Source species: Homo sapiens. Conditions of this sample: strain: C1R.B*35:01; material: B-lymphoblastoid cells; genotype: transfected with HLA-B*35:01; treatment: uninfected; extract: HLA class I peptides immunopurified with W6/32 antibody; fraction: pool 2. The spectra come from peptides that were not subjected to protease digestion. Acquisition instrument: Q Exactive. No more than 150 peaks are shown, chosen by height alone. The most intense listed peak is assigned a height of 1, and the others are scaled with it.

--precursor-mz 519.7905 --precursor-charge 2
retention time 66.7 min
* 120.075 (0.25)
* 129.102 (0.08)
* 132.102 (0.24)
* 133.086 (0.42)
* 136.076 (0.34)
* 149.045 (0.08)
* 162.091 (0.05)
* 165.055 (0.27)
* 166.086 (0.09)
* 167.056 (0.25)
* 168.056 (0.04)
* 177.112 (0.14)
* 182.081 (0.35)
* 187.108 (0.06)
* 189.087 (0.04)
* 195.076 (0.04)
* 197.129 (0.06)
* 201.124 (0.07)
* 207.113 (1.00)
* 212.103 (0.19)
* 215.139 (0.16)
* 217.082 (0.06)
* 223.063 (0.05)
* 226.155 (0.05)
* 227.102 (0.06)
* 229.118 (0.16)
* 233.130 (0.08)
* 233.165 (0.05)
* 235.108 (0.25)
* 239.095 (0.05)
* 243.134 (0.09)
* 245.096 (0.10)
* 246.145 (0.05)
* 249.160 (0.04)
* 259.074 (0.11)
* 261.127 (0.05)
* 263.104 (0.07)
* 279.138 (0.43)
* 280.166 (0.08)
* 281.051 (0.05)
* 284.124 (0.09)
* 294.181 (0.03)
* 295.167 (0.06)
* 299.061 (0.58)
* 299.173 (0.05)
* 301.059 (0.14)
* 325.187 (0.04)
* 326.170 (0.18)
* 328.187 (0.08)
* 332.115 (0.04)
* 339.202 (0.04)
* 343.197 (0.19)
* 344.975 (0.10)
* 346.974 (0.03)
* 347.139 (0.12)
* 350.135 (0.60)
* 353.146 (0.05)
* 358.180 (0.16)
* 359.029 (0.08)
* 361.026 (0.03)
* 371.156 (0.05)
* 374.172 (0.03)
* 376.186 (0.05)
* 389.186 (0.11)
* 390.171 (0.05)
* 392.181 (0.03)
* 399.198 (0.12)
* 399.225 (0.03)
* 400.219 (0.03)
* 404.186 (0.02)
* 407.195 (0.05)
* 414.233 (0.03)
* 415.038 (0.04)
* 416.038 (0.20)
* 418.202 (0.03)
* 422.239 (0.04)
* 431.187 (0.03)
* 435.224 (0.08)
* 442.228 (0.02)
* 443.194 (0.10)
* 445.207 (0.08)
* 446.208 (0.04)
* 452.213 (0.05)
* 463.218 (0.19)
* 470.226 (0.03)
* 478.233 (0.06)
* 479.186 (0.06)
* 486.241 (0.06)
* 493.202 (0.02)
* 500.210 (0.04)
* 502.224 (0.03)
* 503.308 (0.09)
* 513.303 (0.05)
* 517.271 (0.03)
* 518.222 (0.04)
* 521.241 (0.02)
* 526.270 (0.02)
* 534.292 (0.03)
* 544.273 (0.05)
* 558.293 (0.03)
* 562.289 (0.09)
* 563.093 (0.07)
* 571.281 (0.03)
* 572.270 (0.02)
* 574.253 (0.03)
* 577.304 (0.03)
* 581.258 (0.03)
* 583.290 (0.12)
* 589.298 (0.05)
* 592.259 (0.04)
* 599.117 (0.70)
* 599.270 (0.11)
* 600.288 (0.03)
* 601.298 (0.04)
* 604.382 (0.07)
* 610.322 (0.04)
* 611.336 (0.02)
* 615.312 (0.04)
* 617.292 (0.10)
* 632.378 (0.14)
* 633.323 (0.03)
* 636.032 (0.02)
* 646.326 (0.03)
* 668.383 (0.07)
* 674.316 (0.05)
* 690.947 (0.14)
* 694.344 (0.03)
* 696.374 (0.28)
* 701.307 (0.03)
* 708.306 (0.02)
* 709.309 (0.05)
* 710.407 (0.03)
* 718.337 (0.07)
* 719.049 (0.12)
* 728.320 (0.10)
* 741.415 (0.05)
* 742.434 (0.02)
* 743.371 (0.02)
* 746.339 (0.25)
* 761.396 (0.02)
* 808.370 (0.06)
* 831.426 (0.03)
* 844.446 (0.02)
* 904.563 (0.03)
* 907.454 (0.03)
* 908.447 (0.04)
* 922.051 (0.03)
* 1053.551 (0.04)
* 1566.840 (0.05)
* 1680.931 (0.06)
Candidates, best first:
  M[Oxidation]PLPAGLPNL, 90%
Monoisotopic mass: 1037.5580 Da; Share of listed intensity explained: 13%; Bonds covered: 7 of 9; Species: Homo sapiens
Fragment matches:
  132.102 y1
  246.145 y2
  343.197 y3
  513.303 y5
  245.096 b2
  358.180 b3
  526.270 b5
  583.290 b6
  696.374 b7
  229.118 y2-NH3
  325.187 y3-H2O
  326.170 y3-NH3
  294.181 b3-CH4SO
  632.378 b7-CH4SO
  668.383 a7
Likely also present: SFDLVAQM[Oxidation]I, charge 2, m/z 520.26; its peaks: b2 235.108, y2 279.138, b3 350.135, y3 407.195, b4 463.218, y4 478.233, b5 562.289, y5 577.304, b6 633.323